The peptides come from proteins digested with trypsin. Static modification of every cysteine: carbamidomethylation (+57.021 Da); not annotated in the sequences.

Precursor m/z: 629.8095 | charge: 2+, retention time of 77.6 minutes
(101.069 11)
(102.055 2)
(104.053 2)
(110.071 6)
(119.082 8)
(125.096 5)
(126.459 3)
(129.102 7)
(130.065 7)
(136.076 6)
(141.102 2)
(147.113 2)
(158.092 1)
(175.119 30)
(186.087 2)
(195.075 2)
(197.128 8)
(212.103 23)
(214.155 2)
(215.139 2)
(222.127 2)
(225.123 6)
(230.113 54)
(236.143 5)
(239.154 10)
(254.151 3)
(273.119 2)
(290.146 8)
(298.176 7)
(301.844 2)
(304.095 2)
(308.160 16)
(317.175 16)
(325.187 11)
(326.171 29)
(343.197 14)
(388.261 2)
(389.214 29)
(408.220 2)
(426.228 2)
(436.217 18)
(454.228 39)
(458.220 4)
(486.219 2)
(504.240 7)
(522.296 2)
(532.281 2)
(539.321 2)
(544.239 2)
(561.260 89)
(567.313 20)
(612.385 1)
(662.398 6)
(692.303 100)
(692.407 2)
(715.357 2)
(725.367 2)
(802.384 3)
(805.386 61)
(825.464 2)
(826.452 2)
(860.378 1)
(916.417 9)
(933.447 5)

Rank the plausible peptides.
[Gln->pyro-Glu]-QITQLMGDVDR - near certain, 99%

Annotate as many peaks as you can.
175.119 is y1+, 290.146 is y2+, 389.214 is y3+, 504.240 is y4+, 561.260 is y5+, 692.303 is y6+, 805.386 is y7+, 933.447 is y8+, 225.123 is b2+, 326.171 is b3+, 454.228 is b4+, 567.313 is b5+, 158.092 is y1-NH3+, 273.119 is y2-NH3+, 544.239 is y5-NH3+, 916.417 is y8-NH3+, 458.220 is y8-H2O++, 308.160 is b3-H2O+, 436.217 is b4-H2O+, 197.128 is a2+, 298.176 is a3+, 539.321 is a5+, 212.103 is int TQ-H2O, 215.139 is int IT, 230.113 is int TQ, 304.095 is int MGD, 325.187 is int ITQ-H2O, 343.197 is int ITQ, 104.053 is imm(M)

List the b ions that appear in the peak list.
b2, b3, b4 and b5.

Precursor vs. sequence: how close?
The error is +1.7 ppm, given a calculated m/z of 629.8084.

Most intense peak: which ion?
The annotation at m/z 692.303 is y6+, which stands for the last 6 residues (MGDVDR), charge 1+.

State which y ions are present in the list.
y1, y2, y3, y4, y5, y6, y7 and y8.